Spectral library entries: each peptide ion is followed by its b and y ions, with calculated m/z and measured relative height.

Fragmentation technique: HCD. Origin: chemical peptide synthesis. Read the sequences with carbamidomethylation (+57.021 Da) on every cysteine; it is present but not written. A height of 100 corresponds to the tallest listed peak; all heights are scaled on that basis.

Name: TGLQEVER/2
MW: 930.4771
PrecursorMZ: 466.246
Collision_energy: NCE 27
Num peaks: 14
159.076 26 b2+
175.119 12 y1+
272.160 19 b3+
304.162 13 y2+
330.669 11 y5++
387.211 22 y6++
400.219 7 b4+
403.230 24 y3+
415.722 2 y7++
529.262 3 b5+
532.273 72 y4+
660.331 100 y5+
773.415 19 y6+
830.437 19 y7+

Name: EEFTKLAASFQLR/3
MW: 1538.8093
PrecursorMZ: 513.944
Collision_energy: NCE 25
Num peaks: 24
175.119 9 y1+
208.634 3 y3++
259.092 16 b2+
282.169 23 y4++
288.203 23 y2+
325.685 26 y5++
361.203 10 y6++
396.722 2 y7++
406.161 2 b3+
416.262 77 y3+
517.311 31 y9++
563.330 70 y4+
567.835 33 y10++
641.369 83 y11++
650.362 100 y5+
705.891 10 y12++
721.399 62 y6+
748.388 2 b6+
792.436 26 y7+
819.425 2 b7+
890.462 3 b8+
905.520 12 y8+
977.494 2 b9+
1033.615 1 y9+

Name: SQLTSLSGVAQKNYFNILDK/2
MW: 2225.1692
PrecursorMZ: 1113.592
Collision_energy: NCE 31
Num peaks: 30
147.113 22 y1+
216.098 100 b2+
262.140 33 y2+
329.182 39 b3+
375.224 56 y3+
430.230 22 b4+
488.308 22 y4+
602.351 28 y5+
739.386 8 b14++
749.419 17 y6+
855.465 14 y15++
869.942 8 b16++
873.468 8 b9+
898.981 6 y16++
912.483 11 y7+
926.484 8 b17++
949.505 17 y17++
1006.047 17 y18++
1026.526 22 y8+
1154.620 14 y9+
1282.679 17 y10+
1314.701 8 b13+
1353.716 36 y11+
1452.785 6 y12+
1509.806 28 y13+
1596.838 44 y14+
1624.833 8 b15+
1709.922 8 y15+
1796.954 11 y16+
1898.002 11 y17+

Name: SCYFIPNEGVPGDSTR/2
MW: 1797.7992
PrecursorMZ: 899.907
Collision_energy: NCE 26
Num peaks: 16
248.070 8 b2+
363.199 4 y3+
411.133 20 b3+
558.202 21 b4+
564.768 5 y11++
621.310 2 y12++
632.300 22 y6+
671.286 7 b5+
788.390 5 y8+
917.432 1 y9+
1031.475 2 y10+
1128.528 100 y11+
1167.514 2 b10+
1241.612 7 y12+
1388.680 4 y13+
1551.744 1 y14+

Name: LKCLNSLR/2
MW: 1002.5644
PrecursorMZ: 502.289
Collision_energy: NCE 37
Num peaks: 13
175.119 25 y1+
242.186 9 b2+
288.203 3 y2+
375.235 3 y3+
381.700 3 y6++
402.217 5 b3+
445.747 14 y7++
489.278 13 y4+
602.362 22 y5+
629.344 2 b5+
716.376 2 b6+
762.393 100 y6+
890.488 6 y7+

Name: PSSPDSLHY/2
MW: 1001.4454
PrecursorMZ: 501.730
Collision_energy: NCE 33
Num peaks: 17
182.081 7 y1+
185.092 35 b2+
272.124 12 b3+
319.140 100 y2+
366.172 18 y6++
409.688 4 y7++
411.193 8 b8++
432.224 8 y3+
453.204 3 y8++
484.204 5 b5+
519.256 17 y4+
571.236 3 b6+
634.283 12 y5+
684.320 7 b7+
731.336 47 y6+
818.368 32 y7+
905.400 46 y8+

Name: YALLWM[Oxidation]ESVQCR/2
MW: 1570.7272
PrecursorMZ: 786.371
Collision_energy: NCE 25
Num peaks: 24
175.119 4 y1+
235.108 39 b2+
335.150 13 y2+
348.192 68 b3+
461.276 18 b4+
463.208 22 y3+
556.237 27 y8++
562.277 11 y4+
612.779 20 y9++
647.355 11 b5+
649.309 24 y5+
669.321 30 y10++
704.839 3 y11++
778.351 33 y6+
794.391 6 b6+
923.433 5 b7+
925.387 57 y7+
1010.465 2 b8+
1109.534 2 b9+
1111.466 100 y8+
1224.550 33 y9+
1237.592 3 b10+
1337.634 6 y10+
1408.671 1 y11+